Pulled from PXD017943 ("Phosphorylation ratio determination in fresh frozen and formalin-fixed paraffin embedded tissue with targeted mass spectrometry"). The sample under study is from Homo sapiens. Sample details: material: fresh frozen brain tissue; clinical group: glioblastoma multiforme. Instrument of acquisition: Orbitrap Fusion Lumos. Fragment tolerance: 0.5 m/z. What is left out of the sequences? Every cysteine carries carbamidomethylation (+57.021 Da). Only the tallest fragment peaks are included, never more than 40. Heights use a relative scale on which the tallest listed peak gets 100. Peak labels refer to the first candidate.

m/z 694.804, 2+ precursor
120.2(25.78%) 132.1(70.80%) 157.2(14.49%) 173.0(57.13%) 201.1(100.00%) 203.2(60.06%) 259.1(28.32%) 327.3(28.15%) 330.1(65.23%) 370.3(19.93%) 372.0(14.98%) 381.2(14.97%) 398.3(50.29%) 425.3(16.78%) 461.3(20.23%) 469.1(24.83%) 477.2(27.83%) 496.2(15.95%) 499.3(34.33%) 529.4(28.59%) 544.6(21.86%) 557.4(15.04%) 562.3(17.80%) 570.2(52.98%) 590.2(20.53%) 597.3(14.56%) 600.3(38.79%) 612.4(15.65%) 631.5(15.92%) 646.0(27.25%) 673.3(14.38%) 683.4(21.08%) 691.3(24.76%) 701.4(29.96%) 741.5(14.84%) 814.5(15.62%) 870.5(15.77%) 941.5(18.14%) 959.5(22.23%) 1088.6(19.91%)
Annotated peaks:
  132.1 y1 +L
  203.2 y2 +A
  201.1 b2 +AE
  330.1 b3 +E
  477.2 b4 +F
  590.2 b5 +L
  691.3 b6 +T
  529.4 y5-H3PO4
  600.3 y6-H3PO4
  701.4 y7-H3PO4
  814.5 y8-H3PO4
  673.3 b6-H2O
  959.5 b9-H3PO4
  1088.6 b10-H3PO4
  173.0 a2
  562.3 a5
  646.0 parent-H3PO4²⁺
  120.2 immonium F
Plausible peptides: {"AEEFLTAS(+79.97)QEAL": "95%"}
Modified residues: phosphorylation on S8
Chemical formula: C57H90N13O25P
Matched intensity: 58%